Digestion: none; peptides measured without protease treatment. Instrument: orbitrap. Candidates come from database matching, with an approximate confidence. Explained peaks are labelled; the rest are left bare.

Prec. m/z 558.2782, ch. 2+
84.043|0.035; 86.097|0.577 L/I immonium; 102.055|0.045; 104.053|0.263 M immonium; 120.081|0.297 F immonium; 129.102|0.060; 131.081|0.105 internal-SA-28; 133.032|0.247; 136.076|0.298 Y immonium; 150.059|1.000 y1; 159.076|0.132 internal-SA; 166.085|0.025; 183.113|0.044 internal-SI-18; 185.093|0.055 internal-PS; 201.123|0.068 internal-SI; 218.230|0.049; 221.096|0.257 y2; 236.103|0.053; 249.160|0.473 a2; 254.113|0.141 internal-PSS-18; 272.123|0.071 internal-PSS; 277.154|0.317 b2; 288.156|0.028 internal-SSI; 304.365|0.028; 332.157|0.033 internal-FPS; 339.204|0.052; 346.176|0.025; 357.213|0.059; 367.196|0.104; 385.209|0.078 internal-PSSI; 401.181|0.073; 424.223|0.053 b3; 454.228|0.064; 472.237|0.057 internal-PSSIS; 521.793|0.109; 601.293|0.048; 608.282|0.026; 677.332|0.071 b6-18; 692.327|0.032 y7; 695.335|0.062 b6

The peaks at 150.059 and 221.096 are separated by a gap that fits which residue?
It works out to 71.037, which fits alanine (A) (residue mass 71.037).

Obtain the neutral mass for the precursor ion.
Neutral mass: 1114.542 Da; formula: (m/z − 1.00728) × 2.

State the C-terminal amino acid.
Methionine, symbol M.

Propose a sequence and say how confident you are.
YIFPSSISAM [98%]